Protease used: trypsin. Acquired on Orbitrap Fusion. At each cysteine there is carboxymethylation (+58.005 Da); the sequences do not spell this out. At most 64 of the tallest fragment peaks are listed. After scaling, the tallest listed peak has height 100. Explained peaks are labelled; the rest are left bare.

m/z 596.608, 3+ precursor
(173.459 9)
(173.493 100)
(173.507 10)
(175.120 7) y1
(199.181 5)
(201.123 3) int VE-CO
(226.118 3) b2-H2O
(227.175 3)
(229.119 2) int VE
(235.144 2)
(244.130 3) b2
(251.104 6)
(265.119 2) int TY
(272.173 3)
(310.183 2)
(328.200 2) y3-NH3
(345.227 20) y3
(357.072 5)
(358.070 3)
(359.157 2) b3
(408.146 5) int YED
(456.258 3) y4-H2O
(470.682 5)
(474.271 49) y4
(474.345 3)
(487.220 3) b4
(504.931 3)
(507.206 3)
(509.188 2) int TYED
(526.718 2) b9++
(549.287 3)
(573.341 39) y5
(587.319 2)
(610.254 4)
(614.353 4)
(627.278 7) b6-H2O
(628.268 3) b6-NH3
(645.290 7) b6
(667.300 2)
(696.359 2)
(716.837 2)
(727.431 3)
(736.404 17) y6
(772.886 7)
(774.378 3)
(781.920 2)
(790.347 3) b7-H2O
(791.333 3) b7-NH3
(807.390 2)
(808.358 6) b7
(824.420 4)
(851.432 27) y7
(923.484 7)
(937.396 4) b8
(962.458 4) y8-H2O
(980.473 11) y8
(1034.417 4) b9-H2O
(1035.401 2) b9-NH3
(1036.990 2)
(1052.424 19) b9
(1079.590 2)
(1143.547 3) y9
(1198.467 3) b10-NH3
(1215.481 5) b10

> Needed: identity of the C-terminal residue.
R, arginine.

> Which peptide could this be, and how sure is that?
N[Deamidated]KDQGTYEDYVEGLR
Posterior probability: 95%